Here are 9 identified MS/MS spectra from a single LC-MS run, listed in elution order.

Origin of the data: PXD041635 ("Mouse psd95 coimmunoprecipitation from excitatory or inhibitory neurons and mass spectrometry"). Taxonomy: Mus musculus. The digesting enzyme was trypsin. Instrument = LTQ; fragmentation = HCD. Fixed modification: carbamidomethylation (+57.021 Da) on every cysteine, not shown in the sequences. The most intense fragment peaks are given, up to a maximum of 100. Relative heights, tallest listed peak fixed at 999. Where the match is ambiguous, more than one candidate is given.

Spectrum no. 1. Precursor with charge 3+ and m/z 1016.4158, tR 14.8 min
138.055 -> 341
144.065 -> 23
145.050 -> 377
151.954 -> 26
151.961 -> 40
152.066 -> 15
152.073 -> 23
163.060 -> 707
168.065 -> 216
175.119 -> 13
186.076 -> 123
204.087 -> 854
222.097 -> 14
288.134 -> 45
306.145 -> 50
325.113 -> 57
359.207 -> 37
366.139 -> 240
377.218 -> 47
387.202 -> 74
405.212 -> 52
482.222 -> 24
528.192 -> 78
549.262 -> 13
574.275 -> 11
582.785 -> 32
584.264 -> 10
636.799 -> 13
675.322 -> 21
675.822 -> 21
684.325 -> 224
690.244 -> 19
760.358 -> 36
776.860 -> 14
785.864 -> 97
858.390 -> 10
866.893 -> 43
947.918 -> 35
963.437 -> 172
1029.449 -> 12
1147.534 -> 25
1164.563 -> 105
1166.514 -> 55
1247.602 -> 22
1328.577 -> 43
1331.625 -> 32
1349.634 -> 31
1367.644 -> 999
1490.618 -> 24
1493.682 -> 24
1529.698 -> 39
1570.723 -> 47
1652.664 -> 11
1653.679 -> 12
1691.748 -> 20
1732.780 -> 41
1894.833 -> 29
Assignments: 175.119 is y_1 | 549.262 is y_5 | 306.145 is b_3 | 405.212 is b_4 | 760.358 is b_8 | 288.134 is b_3-H2O | 387.202 is b_4-H2O | 377.218 is a_4 | 138.055 is HexNAc fragment | 144.065 is HexNAc fragment | 168.065 is HexNAc-2H2O | 186.076 is HexNAc-H2O | 204.087 is HexNAc | 366.139 is HexHexNAc | 528.192 is Hex2HexNAc | 582.785 is Y0++ | 684.325 is Y1++ | 785.864 is Y2++ | 866.893 is Y3++ | 947.918 is Y4++ | 1164.563 is Y0 | 1367.644 is Y1 | 1570.723 is Y2 | 1732.780 is Y3 | 1894.833 is Y4
Sequence: FGTVPNGSTER plus an N-glycan near 1882 Da; its composition is open, taking the precursor as the M+1 isotope peak - 90%
Precursor neutral mass: 3046.226 Da

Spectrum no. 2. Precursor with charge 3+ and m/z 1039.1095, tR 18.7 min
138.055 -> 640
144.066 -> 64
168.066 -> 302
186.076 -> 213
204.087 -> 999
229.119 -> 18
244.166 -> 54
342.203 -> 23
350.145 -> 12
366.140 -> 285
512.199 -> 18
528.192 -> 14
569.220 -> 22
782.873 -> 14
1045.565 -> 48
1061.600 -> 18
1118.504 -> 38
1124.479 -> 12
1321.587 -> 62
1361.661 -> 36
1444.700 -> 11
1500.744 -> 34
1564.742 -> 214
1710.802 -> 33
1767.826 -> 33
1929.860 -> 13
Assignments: 244.166 is y_2 | 229.119 is b_2 | 342.203 is b_3 | 1118.504 is b_10 | 138.055 is HexNAc fragment | 144.066 is HexNAc fragment | 168.066 is HexNAc-2H2O | 186.076 is HexNAc-H2O | 204.087 is HexNAc | 366.140 is HexHexNAc | 512.199 is HexHexNAcFuc | 528.192 is Hex2HexNAc | 782.873 is Y1++ | 1361.661 is Y0 | 1564.742 is Y1 | 1710.802 is Y1+Fuc | 1767.826 is Y2 | 1929.860 is Y3
Sequence: VELVAM[Oxidation]NETDPK plus an N-glycan near 1753 Da; its composition is open, taking the precursor as the M+1 isotope peak - 90%
Precursor neutral mass: 3114.307 Da

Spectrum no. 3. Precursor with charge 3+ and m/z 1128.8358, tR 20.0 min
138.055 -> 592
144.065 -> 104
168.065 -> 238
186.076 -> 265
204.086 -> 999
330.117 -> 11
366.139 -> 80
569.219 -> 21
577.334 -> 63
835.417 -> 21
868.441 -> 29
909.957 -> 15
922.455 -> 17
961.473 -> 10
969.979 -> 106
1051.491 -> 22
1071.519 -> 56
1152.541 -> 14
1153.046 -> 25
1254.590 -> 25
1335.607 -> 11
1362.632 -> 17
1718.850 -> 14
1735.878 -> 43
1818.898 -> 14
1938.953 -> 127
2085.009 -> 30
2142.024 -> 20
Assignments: 577.334 is y_5 | 835.417 is y_7 | 1051.491 is y_9 | 138.055 is HexNAc fragment | 144.065 is HexNAc fragment | 168.065 is HexNAc-2H2O | 186.076 is HexNAc-H2O | 204.086 is HexNAc | 366.139 is HexHexNAc | 868.441 is Y0++ | 969.979 is Y1++ | 1071.519 is Y2++ | 1152.541 is Y3++ | 1735.878 is Y0 | 1938.953 is Y1 | 2085.009 is Y1+Fuc | 2142.024 is Y2 | 1153.046 is Y3++ isotope
Sequence: IISEN[Glycan:HexNAc5Hex3Fuc1]KTDEEPGYIK with an M+1 precursor - 90%
Monoisotopic mass: 3382.4808 Da
Matched intensity: 95%
Organism: Mus musculus
Precursor neutral mass: 3383.486 Da (M+1 peak)

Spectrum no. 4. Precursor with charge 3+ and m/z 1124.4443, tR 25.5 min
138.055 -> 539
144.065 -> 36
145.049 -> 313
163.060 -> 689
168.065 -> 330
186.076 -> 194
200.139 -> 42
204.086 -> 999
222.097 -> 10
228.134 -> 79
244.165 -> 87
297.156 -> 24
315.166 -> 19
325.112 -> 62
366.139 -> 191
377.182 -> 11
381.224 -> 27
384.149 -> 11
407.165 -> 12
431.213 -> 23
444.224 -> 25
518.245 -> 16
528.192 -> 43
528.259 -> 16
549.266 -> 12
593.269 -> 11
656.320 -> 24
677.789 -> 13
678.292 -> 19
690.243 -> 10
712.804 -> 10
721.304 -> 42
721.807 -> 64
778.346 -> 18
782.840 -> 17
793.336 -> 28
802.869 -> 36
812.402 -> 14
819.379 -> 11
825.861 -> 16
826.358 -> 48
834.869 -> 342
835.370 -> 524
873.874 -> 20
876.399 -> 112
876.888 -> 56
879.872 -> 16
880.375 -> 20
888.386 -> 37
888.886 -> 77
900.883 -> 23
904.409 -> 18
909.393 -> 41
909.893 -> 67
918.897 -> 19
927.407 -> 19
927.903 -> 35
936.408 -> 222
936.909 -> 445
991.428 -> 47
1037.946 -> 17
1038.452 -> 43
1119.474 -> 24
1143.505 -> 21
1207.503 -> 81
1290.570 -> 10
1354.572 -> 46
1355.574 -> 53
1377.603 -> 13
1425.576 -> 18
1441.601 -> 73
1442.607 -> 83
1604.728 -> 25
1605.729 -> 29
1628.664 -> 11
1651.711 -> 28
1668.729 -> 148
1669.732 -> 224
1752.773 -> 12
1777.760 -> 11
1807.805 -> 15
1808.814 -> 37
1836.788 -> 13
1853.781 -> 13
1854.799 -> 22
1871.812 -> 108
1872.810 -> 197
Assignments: 244.165 is y_2 | 381.224 is y_3 | 528.259 is y_4 | 656.320 is y_5 | 819.379 is y_6 | 876.399 is y_7 | 991.428 is y_8 | 1207.503 is y_10 | 1354.572 is y_11 | 677.789 is y_11++ | 1441.601 is y_12 | 721.304 is y_12++ | 228.134 is b_2 | 315.166 is b_3 | 549.266 is b_5 | 793.336 is b_7 | 1425.576 is b_12 | 812.402 is y_7-CH4SO | 1143.505 is y_10-CH4SO | 1290.570 is y_11-CH4SO | 1377.603 is y_12-CH4SO | 297.156 is b_3-H2O | 444.224 is b_4-H2O | 200.139 is a_2 | 138.055 is HexNAc fragment | 144.065 is HexNAc fragment | 168.065 is HexNAc-2H2O | 186.076 is HexNAc-H2O | 204.086 is HexNAc | 366.139 is HexHexNAc | 528.192 is Hex2HexNAc | 834.869 is Y0++ | 936.408 is Y1++ | 1037.946 is Y2++ | 1668.729 is Y0 | 1871.812 is Y1 | 678.292 is y_11++ isotope | 721.807 is y_12++ isotope | 835.370 is Y0++ isotope | 936.909 is Y1++ isotope | 1355.574 is y_11 isotope | 1442.607 is y_12 isotope | 1669.732 is Y0 isotope | 1872.810 is Y1 isotope
Sequence: N[Glycan:HexNAc2Hex8]LSFSEDGYQM[Oxidation]HPK - 90%
Monoisotopic mass: 3370.3063 Da
Matched intensity: 73%
Organism: Mus musculus
Precursor neutral mass: 3370.311 Da

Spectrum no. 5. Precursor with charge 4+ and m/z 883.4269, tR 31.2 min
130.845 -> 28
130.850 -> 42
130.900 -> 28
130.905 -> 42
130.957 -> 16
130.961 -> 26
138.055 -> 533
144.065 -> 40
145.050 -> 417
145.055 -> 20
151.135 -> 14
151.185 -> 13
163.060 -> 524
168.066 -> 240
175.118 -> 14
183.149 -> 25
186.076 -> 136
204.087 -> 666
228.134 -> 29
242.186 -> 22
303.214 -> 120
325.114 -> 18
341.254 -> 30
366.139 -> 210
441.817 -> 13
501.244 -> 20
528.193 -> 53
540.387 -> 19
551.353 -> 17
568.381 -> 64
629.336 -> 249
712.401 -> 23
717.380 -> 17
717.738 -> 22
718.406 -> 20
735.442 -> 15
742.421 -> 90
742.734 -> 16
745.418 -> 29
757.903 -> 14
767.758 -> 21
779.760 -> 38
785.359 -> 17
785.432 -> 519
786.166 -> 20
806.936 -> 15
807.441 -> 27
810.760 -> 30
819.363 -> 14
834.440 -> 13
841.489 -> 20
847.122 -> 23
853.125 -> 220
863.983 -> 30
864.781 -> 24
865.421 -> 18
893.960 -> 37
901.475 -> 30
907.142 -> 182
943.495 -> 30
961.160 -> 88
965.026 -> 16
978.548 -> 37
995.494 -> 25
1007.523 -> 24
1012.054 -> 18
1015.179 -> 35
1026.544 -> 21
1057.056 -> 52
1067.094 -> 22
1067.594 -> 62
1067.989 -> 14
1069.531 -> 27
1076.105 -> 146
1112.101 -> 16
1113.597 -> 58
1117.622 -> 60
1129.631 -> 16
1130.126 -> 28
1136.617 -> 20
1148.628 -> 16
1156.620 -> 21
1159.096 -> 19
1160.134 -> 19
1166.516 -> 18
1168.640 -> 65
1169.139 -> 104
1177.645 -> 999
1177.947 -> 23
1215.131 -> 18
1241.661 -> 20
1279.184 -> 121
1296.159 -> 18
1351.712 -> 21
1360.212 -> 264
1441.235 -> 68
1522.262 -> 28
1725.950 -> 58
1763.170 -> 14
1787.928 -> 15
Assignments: 303.214 is y_2 | 629.336 is y_5 | 742.421 is y_6 | 841.489 is y_7 | 978.548 is y_8 | 1136.617 is y_10 | 1012.054 is y_18++ | 242.186 is b_2 | 341.254 is b_3 | 568.381 is b_5 | 551.353 is b_5-NH3 | 540.387 is a_5 | 138.055 is HexNAc fragment | 144.065 is HexNAc fragment | 168.066 is HexNAc-2H2O | 186.076 is HexNAc-H2O | 204.087 is HexNAc | 366.139 is HexHexNAc | 528.193 is Hex2HexNAc | 717.738 is Y0+++ | 785.432 is Y1+++ | 853.125 is Y2+++ | 907.142 is Y3+++ | 961.160 is Y4+++ | 1015.179 is Y5+++ | 1076.105 is Y0++ | 1177.645 is Y1++ | 1279.184 is Y2++ | 1360.212 is Y3++ | 1441.235 is Y4++ | 1522.262 is Y5++ | 228.134 is internal-VQ
Sequence: KLVQVGIYN[Glycan:HexNAc2Hex6]GTHVIPNDRK with an M+1 precursor - 90%
Monoisotopic mass: 3528.6717 Da
Matched intensity: 66%
Organism: Mus musculus
Precursor neutral mass: 3529.678 Da (M+1 peak)

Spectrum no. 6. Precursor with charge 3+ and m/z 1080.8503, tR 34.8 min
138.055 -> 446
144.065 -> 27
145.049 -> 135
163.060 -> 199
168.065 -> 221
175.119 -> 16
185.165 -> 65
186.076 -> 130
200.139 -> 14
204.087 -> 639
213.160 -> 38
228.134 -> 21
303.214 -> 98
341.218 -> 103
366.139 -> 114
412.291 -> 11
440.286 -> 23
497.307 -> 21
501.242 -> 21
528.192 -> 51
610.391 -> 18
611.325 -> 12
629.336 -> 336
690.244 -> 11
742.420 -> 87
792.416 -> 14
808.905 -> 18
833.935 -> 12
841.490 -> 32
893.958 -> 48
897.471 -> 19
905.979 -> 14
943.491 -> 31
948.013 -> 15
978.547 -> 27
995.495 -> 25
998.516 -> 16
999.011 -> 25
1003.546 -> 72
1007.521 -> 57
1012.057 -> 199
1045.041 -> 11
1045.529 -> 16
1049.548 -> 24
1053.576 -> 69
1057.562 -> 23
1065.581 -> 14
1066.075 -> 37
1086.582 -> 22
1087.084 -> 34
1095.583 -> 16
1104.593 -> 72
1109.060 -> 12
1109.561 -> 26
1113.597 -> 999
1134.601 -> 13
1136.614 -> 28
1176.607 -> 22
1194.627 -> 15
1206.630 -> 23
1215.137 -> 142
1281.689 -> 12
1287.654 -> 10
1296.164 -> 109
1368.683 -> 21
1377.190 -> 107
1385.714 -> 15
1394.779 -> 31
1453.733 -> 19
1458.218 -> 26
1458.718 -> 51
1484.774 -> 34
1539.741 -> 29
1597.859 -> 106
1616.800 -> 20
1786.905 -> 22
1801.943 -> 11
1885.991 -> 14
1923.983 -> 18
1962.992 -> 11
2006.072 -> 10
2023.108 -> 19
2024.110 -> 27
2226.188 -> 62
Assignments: 303.214 is y_2 | 629.336 is y_5 | 742.420 is y_6 | 841.490 is y_7 | 978.547 is y_8 | 1136.614 is y_10 | 792.416 is y_14++ | 905.979 is y_16++ | 213.160 is b_2 | 341.218 is b_3 | 440.286 is b_4 | 497.307 is b_5 | 610.391 is b_6 | 1281.689 is b_12 | 1394.779 is b_13 | 611.325 is y_5-H2O | 897.471 is y_16-NH3++ | 185.165 is a_2 | 412.291 is a_4 | 138.055 is HexNAc fragment | 144.065 is HexNAc fragment | 168.065 is HexNAc-2H2O | 186.076 is HexNAc-H2O | 204.087 is HexNAc | 366.139 is HexHexNAc | 528.192 is Hex2HexNAc | 1012.057 is Y0++ | 1113.597 is Y1++ | 1215.137 is Y2++ | 1296.164 is Y3++ | 1377.190 is Y4++ | 1458.218 is Y5++ | 2023.108 is Y0 | 2226.188 is Y1 | 200.139 is internal-VQ-CO | 228.134 is internal-VQ | 1458.718 is Y5++ isotope | 2024.110 is Y0 isotope
Sequence: LVQVGIYN[Glycan:HexNAc2Hex5]GTHVIPNDRK with an M+1 precursor - 90%
Monoisotopic mass: 3238.5239 Da
Matched intensity: 75%
Organism: Mus musculus
Precursor neutral mass: 3239.529 Da (M+1 peak)

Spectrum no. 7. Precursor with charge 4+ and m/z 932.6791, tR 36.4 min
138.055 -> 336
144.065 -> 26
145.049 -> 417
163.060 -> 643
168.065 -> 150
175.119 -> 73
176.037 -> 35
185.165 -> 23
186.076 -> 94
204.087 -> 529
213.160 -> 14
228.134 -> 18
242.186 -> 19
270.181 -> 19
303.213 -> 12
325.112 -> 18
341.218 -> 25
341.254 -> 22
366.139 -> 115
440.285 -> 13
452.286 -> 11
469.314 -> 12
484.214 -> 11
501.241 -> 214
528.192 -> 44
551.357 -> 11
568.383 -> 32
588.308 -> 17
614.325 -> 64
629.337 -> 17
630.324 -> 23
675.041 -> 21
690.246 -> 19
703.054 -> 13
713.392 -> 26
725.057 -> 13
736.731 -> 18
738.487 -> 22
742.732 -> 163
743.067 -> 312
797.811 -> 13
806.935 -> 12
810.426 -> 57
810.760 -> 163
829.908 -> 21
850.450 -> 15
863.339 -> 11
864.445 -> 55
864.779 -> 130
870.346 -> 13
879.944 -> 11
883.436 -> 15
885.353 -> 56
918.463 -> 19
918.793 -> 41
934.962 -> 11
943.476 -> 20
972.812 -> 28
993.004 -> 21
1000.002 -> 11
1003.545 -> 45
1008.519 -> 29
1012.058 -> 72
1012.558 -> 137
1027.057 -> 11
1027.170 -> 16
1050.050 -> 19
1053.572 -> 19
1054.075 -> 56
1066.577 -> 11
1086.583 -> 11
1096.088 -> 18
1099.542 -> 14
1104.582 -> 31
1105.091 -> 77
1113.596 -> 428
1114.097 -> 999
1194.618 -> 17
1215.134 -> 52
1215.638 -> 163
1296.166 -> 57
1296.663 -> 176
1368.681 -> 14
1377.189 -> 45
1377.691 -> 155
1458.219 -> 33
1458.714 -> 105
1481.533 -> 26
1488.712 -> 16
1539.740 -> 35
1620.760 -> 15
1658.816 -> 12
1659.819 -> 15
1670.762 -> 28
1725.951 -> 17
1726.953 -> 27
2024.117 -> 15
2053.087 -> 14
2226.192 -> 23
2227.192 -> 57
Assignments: 175.119 is y_1 | 501.241 is y_4 | 614.325 is y_5 | 713.392 is y_6 | 850.450 is y_7 | 1008.519 is y_9 | 242.186 is b_2 | 341.254 is b_3 | 469.314 is b_4 | 568.383 is b_5 | 738.487 is b_7 | 484.214 is y_4-NH3 | 452.286 is b_4-NH3 | 551.357 is b_5-NH3 | 138.055 is HexNAc fragment | 144.065 is HexNAc fragment | 168.065 is HexNAc-2H2O | 186.076 is HexNAc-H2O | 204.087 is HexNAc | 366.139 is HexHexNAc | 528.192 is Hex2HexNAc | 675.041 is Y0+++ | 742.732 is Y1+++ | 810.426 is Y2+++ | 864.445 is Y3+++ | 918.463 is Y4+++ | 1012.058 is Y0++ | 1113.596 is Y1++ | 1215.134 is Y2++ | 1296.166 is Y3++ | 1377.189 is Y4++ | 1458.219 is Y5++ | 2226.192 is Y1 | 270.181 is internal-VGI | 341.218 is internal-LVQ | 440.285 is internal-LVQV | 743.067 is Y1+++ isotope | 810.760 is Y2+++ isotope | 864.779 is Y3+++ isotope | 918.793 is Y4+++ isotope | 1012.558 is Y0++ isotope | 1114.097 is Y1++ isotope | 1215.638 is Y2++ isotope | 1296.663 is Y3++ isotope | 1377.691 is Y4++ isotope | 1458.714 is Y5++ isotope | 2227.192 is Y1 isotope
Sequence: KLVQVGIYN[Glycan:HexNAc2Hex8]GTHVIPNDR with an M+2 precursor - 90%
Monoisotopic mass: 3724.6824 Da
Matched intensity: 72%
Organism: Mus musculus
Precursor neutral mass: 3726.687 Da (M+2 peak)

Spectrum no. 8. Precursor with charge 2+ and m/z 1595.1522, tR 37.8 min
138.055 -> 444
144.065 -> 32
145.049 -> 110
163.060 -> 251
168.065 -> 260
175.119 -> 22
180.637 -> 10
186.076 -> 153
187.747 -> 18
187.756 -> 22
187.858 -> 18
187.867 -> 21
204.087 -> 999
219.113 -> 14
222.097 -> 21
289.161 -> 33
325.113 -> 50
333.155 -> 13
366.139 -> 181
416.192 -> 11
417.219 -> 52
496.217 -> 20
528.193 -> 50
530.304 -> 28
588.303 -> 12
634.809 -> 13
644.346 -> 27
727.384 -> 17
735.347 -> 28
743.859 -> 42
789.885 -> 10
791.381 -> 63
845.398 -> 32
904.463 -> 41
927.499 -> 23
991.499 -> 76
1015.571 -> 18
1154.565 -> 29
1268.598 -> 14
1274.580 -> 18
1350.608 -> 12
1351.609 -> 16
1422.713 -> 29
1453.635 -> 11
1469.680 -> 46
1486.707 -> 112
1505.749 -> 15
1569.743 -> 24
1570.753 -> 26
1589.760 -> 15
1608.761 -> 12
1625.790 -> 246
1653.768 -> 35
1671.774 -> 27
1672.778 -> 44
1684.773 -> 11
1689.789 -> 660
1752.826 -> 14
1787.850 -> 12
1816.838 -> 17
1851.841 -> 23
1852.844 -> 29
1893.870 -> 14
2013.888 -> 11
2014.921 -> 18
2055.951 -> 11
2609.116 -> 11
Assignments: 175.119 is y_1 | 289.161 is y_2 | 417.219 is y_3 | 530.304 is y_4 | 644.346 is y_5 | 791.381 is y_6 | 904.463 is y_7 | 991.499 is y_8 | 1154.565 is y_9 | 1268.598 is y_10 | 634.809 is y_10++ | 219.113 is b_2 | 333.155 is b_3 | 496.217 is b_4 | 727.384 is y_6-CH4SO | 927.499 is y_8-CH4SO | 138.055 is HexNAc fragment | 144.065 is HexNAc fragment | 168.065 is HexNAc-2H2O | 186.076 is HexNAc-H2O | 204.087 is HexNAc | 366.139 is HexHexNAc | 528.193 is Hex2HexNAc | 743.859 is Y0++ | 845.398 is Y1++ | 1486.707 is Y0 | 1689.789 is Y1
Sequence: FAN[Glycan:HexNAc2Hex8]YSIM[Oxidation]NLQNR - 90%
Monoisotopic mass: 3188.2848 Da
Matched intensity: 72%
Organism: Mus musculus
Precursor neutral mass: 3188.290 Da

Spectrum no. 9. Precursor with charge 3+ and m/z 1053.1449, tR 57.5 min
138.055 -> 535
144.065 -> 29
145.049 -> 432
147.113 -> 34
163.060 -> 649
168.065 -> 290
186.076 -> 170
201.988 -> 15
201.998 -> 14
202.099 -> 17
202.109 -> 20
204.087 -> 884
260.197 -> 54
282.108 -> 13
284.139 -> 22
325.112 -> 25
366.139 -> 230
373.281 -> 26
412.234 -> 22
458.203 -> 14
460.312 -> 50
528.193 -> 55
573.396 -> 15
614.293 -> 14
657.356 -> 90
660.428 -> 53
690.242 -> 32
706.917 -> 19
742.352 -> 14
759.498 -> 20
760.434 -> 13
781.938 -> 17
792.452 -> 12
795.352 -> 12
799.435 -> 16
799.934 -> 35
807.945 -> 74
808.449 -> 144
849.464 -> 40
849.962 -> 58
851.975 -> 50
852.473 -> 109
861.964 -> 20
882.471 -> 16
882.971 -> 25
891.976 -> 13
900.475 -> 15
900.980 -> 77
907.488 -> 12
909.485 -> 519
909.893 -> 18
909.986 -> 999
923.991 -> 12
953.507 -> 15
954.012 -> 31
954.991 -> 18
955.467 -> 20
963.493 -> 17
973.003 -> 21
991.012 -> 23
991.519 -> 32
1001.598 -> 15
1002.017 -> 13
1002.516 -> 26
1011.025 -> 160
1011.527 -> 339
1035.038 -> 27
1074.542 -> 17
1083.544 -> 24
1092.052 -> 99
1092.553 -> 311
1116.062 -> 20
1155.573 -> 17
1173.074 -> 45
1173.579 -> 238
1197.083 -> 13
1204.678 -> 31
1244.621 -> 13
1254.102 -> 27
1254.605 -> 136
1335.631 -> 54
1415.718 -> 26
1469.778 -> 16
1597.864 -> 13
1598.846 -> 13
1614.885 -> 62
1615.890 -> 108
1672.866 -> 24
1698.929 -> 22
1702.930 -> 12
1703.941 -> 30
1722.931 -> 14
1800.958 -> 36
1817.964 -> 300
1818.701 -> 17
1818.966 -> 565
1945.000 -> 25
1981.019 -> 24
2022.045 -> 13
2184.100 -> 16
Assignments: 147.113 is y_1 | 260.197 is y_2 | 373.281 is y_3 | 460.312 is y_4 | 573.396 is y_5 | 660.428 is y_6 | 759.498 is y_7 | 1001.598 is y_9 | 706.917 is y_12++ | 614.293 is b_5 | 742.352 is b_6 | 955.467 is b_8 | 1155.573 is b_10 | 282.108 is b_3-H2O | 138.055 is HexNAc fragment | 144.065 is HexNAc fragment | 168.065 is HexNAc-2H2O | 186.076 is HexNAc-H2O | 204.087 is HexNAc | 366.139 is HexHexNAc | 528.193 is Hex2HexNAc | 807.945 is Y0++ | 909.485 is Y1++ | 1011.025 is Y2++ | 1092.052 is Y3++ | 1173.074 is Y4++ | 1254.102 is Y5++ | 1614.885 is Y0 | 1817.964 is Y1 | 284.139 is internal-PW | 412.234 is internal-PWK | 808.449 is Y0++ isotope | 909.986 is Y1++ isotope | 1011.527 is Y2++ isotope | 1092.553 is Y3++ isotope | 1173.579 is Y4++ isotope | 1254.605 is Y5++ isotope | 1615.890 is Y0 isotope | 1818.966 is Y1 isotope
Sequence: DSPWKQN[Glycan:HexNAc2Hex7]VSLSILK with an M+2 precursor - 90%
Monoisotopic mass: 3154.4062 Da
Matched intensity: 72%
Organism: Mus musculus
Precursor neutral mass: 3156.413 Da (M+2 peak)